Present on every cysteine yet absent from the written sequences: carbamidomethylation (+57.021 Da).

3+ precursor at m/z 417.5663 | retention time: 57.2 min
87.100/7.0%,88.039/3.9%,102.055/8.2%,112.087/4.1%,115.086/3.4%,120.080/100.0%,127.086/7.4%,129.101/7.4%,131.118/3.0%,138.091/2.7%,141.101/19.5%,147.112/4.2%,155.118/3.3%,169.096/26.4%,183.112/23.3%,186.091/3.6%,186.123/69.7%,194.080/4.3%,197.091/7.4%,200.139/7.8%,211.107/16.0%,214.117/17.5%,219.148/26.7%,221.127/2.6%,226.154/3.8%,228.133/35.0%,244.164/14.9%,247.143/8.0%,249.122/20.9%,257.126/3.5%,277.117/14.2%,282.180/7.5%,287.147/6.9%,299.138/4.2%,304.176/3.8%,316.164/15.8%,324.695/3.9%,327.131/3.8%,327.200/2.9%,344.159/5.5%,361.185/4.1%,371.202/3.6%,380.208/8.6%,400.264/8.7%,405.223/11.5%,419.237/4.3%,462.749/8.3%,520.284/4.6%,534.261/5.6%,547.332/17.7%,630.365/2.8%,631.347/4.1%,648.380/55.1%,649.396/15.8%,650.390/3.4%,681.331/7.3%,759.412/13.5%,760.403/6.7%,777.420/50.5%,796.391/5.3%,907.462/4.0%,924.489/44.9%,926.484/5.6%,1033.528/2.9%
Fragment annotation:
102.055 imm(E)
112.087 imm(R-NH3)
120.080 imm(F)
129.101 y1-H2O
147.112 y1
186.123 internal-NV-CO
200.139 a2
211.107 b2-NH3
214.117 internal-NV
219.148 internal-VF-CO
221.127 internal-TF-CO
226.154 y2-H2O
228.133 b2
244.164 y2
247.143 internal-VF
249.122 internal-TF
277.117 internal-FE
304.176 internal-FR
324.695 y5++
327.200 b3
361.185 internal-NVF
380.208 y6-H2O++
400.264 y3
405.223 internal-TFR
462.749 y7++
534.261 internal-ETFR
547.332 y4
630.365 y5-H2O
631.347 y5-NH3
648.380 y5
759.412 y6-H2O
777.420 y6
907.462 y7-NH3
924.489 y7
Call: LNVFETFRPK
Conf.: secure, 99%
Mods: none | Chemical formula: C59H91N15O15 | Share of listed intensity explained: 73% | Bonds covered: 8 of 9 | Protein's organism: Nitrospira moscoviensis

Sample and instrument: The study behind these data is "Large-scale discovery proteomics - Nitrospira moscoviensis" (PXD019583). This one is from Nitrospira moscoviensis. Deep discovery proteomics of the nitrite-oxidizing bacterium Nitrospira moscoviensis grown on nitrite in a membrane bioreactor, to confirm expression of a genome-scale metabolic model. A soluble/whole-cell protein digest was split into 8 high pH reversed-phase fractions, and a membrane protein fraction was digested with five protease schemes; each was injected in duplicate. Conditions of this sample: run type: fraction series; strain: M-1; genome: NZ_CP011801.1; material: cells; medium: NOB mineral salts medium with nitrite; setting: membrane bioreactor, steady state; extract: soluble protein fraction, high pH reversed-phase fractionated; fraction: high pH fraction 7. Digestion enzyme: trypsin. The mass spectrometer used for acquisition was Q Exactive.